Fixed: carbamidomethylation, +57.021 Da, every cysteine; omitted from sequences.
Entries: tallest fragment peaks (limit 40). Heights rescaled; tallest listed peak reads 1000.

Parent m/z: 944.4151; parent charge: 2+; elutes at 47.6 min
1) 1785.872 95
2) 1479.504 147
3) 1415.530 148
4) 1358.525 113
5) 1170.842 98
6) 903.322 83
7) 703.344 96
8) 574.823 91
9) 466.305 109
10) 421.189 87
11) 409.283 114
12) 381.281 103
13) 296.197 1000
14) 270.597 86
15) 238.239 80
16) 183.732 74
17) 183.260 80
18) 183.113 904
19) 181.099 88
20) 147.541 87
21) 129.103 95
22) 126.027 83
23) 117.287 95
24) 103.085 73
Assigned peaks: b2 +(+26)-VG (183.113); b3 +L (296.197); b4 +I (409.283); b5 +G (466.305); y12-CH4SO (1358.525)
Best candidate: (+26)-VGLIGSCTNSSYEDM(ox)GR [uncertain, 40%] or other [uncertain, 60%]
Measured neutral mass: 1886.816 Da

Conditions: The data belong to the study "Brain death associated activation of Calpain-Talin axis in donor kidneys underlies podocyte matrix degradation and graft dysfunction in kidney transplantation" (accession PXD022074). Sample from Homo sapiens. Conditions of this sample: run type: fraction series; material: kidney cortex biopsy, pooled; fraction: gel slice 09. Proteolysis was carried out with trypsin. Instrument used: Q Exactive HF.